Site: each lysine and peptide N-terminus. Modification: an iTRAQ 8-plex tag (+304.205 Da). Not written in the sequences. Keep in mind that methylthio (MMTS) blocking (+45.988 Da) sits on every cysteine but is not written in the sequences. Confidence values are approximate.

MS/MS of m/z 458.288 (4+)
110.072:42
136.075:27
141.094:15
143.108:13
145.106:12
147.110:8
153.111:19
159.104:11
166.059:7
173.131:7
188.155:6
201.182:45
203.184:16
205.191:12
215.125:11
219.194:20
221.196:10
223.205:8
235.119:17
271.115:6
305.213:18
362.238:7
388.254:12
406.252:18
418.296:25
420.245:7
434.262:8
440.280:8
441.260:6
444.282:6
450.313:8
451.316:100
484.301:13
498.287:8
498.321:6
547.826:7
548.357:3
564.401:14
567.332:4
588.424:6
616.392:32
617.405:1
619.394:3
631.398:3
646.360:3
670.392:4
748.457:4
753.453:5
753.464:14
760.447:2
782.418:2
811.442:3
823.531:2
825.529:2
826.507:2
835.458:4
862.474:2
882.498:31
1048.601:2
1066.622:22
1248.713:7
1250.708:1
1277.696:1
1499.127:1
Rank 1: TPLHEIALSIK
Confidence in the match: 99%
Elemental formula: C70[13C]14H144N20[15N]2O22
Theoretical neutral mass: 1829.1236 Da
Bond coverage: 7 of 10
Protein: ATP-dependent RNA helicase A (DHX9, Q08211)
Residues: 796-806
Protein's organism: Homo sapiens
Observed mass: 1829.123 Da
Order not shown by the fragments: T1-L3, L8-S9
Fragment annotation: 451.316 -> y1 +K, 564.401 -> y2 +I, 616.392 -> b3 +TPL, 753.453 -> b4 +H, 882.498 -> b5 +E, 498.287 -> b6 2+ +I, 1066.622 -> b7 +A, 1048.601 -> b7-H2O, 1248.713 -> b9-H2O, 110.072 -> imm H, 305.213 -> intact tag

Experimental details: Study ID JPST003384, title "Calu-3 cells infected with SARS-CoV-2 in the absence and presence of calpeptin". The origin of the sample is Homo sapiens. The sample: strain: Calu-3; material: cells. Protease: trypsin. Measured on TripleTOF 5600.